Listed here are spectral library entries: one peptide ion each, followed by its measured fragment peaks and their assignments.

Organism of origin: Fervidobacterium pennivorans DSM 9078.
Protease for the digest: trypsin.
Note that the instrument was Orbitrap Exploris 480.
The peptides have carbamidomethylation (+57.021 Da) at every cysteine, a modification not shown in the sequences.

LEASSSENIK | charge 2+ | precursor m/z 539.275
129.103 = 30.7 (y1-H2O) / 130.087 = 16.6 (y1-NH3) / 136.076 = 16.5 / 147.113 = 27.6 (y1) /
175.119 = 6.0 / 197.103 = 7.4 / 197.129 = 5.4 / 214.132 = 4.9 /
215.140 = 100.0 (a2) / 226.119 = 4.4 / 226.567 = 3.9 / 243.135 = 69.4 (b2) /
244.135 = 9.2 (b2 iso1) / 260.197 = 4.0 (y2) / 262.141 = 9.9 / 310.178 = 4.0 /
314.172 = 6.4 (b3) / 331.126 = 3.5 (internal SEN) / 357.216 = 4.1 (y3-NH3) / 372.225 = 22.3 /
374.240 = 10.8 (y3) / 418.158 = 3.8 (internal SSEN) / 426.214 = 8.3 / 503.287 = 5.3 (y4) /
576.226 = 5.1 / 589.274 = 6.0 / 590.316 = 10.5 (y5) / 669.370 = 3.3 /
677.349 = 20.1 (y6) / 689.313 = 5.9 / 703.317 = 17.2 / 764.380 = 34.2 (y7) /
788.407 = 10.5 / 816.404 = 5.3 / 817.409 = 8.4 (y8-H2O) / 818.400 = 7.5 /
835.418 = 87.9 (y8) / 931.431 = 13.2 (b9) / 946.454 = 7.5 (y9-H2O) / 964.459 = 27.0 (y9)
Match probability: 0.99

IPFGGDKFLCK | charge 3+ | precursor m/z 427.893
120.081 = 100.0 (imm. F) / 129.102 = 80.2 (y1-H2O) / 130.086 = 21.0 (y1-NH3) / 133.043 = 9.9 (imm. C(cam)) /
136.075 = 10.7 / 147.113 = 37.1 (y1) / 157.133 = 21.3 / 173.128 = 13.5 /
175.087 = 19.7 / 183.149 = 15.2 (a2) / 185.128 = 18.9 / 199.180 = 77.9 /
200.139 = 11.9 / 201.123 = 36.3 / 215.139 = 10.0 / 217.133 = 73.5 (internal PF-CO) /
227.175 = 26.0 / 245.128 = 18.6 (internal PF) / 267.243 = 9.6 / 307.143 = 34.4 (y2) /
342.202 = 13.2 / 359.028 = 24.8 / 390.198 = 19.9 (y10+++) / 420.226 = 20.2 (y3) /
462.734 = 33.9 (y8++) / 474.196 = 11.9 (internal PFGGD) / 505.238 = 10.3 / 536.267 = 45.6 (y9++) /
563.279 = 10.9 / 567.294 = 20.4 (y4) / 584.794 = 24.0 (y10++) / 618.320 = 10.3 /
626.391 = 10.0 / 640.376 = 17.3 / 670.390 = 10.3 / 695.391 = 13.1 (y5) /
697.428 = 13.4 / 741.429 = 10.4 / 924.459 = 52.4 (y8) / 1071.528 = 29.8 (y9)
Match probability: 0.99

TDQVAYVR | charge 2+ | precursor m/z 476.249
120.081 = 5.5 / 129.066 = 6.6 / 129.102 = 74.0 / 130.086 = 14.8 /
133.043 = 5.0 / 136.076 = 100.0 (imm. Y) / 143.118 = 5.4 / 145.097 = 3.4 /
147.044 = 4.2 / 147.113 = 19.7 / 169.133 = 4.6 / 171.076 = 12.4 /
175.119 = 14.5 (y1) / 177.102 = 7.5 / 181.097 = 12.6 / 183.113 = 4.1 /
189.088 = 11.5 (a2) / 207.113 = 4.0 / 217.082 = 12.9 (b2) / 226.552 = 4.1 /
234.092 = 3.4 / 244.094 = 5.1 (internal DQ) / 246.182 = 5.8 / 257.162 = 5.0 (y2-NH3) /
260.198 = 4.2 / 274.187 = 5.5 (y2) / 327.129 = 3.6 (b3-H2O) / 345.139 = 8.3 (b3) /
359.206 = 8.3 / 437.251 = 9.8 (y3) / 490.249 = 4.8 / 508.288 = 37.4 (y4) /
607.356 = 24.2 (y5) / 618.367 = 7.6 / 718.389 = 8.8 (y6-NH3) / 722.419 = 5.1 /
735.414 = 19.9 (y6) / 781.409 = 5.6 / 821.491 = 3.1 / 850.445 = 5.0 (y7)
Match probability: 0.99

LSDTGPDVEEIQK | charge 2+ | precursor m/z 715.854
129.102 = 24.7 (y1-H2O) / 130.086 = 12.0 (y1-NH3) / 147.113 = 27.6 (y1) / 173.128 = 45.9 (a2) /
183.113 = 13.3 (b2-H2O) / 189.087 = 14.5 (internal DT-CO) / 201.123 = 41.8 (b2) / 203.066 = 12.3 (internal SD) /
217.082 = 21.9 (internal DT) / 226.541 = 12.4 / 242.111 = 14.3 / 245.113 = 54.6 /
257.160 = 13.8 (y2-H2O) / 258.143 = 26.5 (y2-NH3) / 275.171 = 23.5 (y2) / 298.140 = 24.1 (b3-H2O) /
304.114 = 15.4 (internal SDT) / 316.151 = 23.7 (b3) / 341.182 = 18.5 / 343.124 = 17.1 /
355.199 = 29.3 / 373.209 = 37.4 (y6++) / 388.255 = 22.6 (y3) / 417.197 = 12.6 (b4) /
454.266 = 16.3 / 472.277 = 12.3 / 479.248 = 34.5 (y8++) / 507.760 = 11.8 (y9++) /
517.298 = 26.5 (y4) / 570.240 = 20.1 (internal PDVEE) / 616.302 = 16.6 / 646.340 = 40.4 (y5) /
687.379 = 88.9 / 745.407 = 30.0 (y6) / 860.436 = 21.1 (y7) / 957.487 = 100.0 (y8) /
1014.510 = 98.9 (y9) / 1115.556 = 39.4 (y10) / 1230.583 = 31.6 (y11) / 1317.617 = 29.2 (y12)
Match probability: 0.99

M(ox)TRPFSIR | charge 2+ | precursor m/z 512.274
120.081 = 6.5 (imm. F) / 129.102 = 19.2 / 130.086 = 4.9 / 136.076 = 17.0 /
147.113 = 8.0 / 158.092 = 4.4 (y1-NH3) / 159.092 = 3.3 / 175.119 = 18.1 (y1) /
226.552 = 4.0 / 244.166 = 6.6 / 249.159 = 7.3 / 261.156 = 5.4 /
310.181 = 2.4 (y5++) / 341.193 = 3.3 (b3-CH4SO) / 373.135 = 2.9 / 388.233 = 2.2 (y6++) /
400.255 = 3.0 / 438.758 = 3.4 (y7++) / 458.266 = 2.9 / 466.763 = 22.9 /
471.269 = 2.6 / 471.764 = 3.8 / 479.272 = 3.7 / 480.275 = 100.0 (p-CH4SO++) /
495.257 = 2.3 / 503.268 = 2.4 (p-H2O++) / 503.766 = 2.4 (p-NH3++) / 504.762 = 3.3 /
542.312 = 2.2 / 619.357 = 18.1 (y5) / 631.339 = 2.8 / 672.346 = 3.0 (b6-CH4SO) /
736.345 = 3.0 (b6) / 746.368 = 5.1 / 757.435 = 3.7 / 758.430 = 6.1 (y6-NH3) /
785.424 = 4.0 / 821.431 = 3.3 / 859.479 = 2.3 (y7-NH3) / 909.432 = 4.0
Match probability: 0.99